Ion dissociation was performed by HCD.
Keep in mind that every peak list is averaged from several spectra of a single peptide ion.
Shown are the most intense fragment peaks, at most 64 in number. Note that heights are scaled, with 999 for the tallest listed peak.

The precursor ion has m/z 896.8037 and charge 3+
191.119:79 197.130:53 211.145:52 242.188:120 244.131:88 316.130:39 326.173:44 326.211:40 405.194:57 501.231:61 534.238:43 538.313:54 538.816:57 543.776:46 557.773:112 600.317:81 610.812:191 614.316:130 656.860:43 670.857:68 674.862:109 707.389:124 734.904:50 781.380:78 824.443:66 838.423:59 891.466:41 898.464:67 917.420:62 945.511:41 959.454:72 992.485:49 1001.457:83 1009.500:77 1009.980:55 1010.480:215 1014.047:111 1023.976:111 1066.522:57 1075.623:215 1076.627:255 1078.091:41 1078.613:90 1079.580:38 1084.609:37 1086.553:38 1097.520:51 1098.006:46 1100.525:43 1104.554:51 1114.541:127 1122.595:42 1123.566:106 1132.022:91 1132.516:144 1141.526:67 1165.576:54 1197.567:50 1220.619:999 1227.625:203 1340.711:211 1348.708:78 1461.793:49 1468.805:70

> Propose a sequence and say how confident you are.
AFWEKHSDIILKPLDGMGGASIFR (0.99)

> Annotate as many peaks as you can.
191.119 -> a2, 211.145 -> PL internal, 242.188 -> LK internal, 316.130 -> WE internal, 326.173 -> PLD internal, 405.194 -> b3, 501.231 -> b8 2+, 534.238 -> b4, 557.773 -> b9 2+, 610.812 -> y12 2+, 614.316 -> b10 2+, 670.857 -> b11 2+, 674.862 -> y13 2+, 707.389 -> y7, 734.904 -> b12 2+, 781.380 -> b6-H2O, 838.423 -> y8, 945.511 -> y18 2+, 1001.457 -> b8, 1010.480 -> y10, 1014.047 -> y19 2+, 1078.091 -> y20 2+, 1086.553 -> a9, 1097.520 -> b9-NH3, 1114.541 -> b9, 1123.566 -> y11, 1220.619 -> y12, 1227.625 -> b10, 1340.711 -> b11, 1348.708 -> y13, 1461.793 -> y14, 1468.805 -> b12

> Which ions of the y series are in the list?
y7, y8, y10, y11, y12, y13, y14, y18, y19 and y20.

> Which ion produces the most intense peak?
m/z 1220.619: y12, the last 12 residues (PLDGMGGASIFR), charge 1+.

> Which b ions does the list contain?
b3, b4, b8, b9, b10, b11 and b12.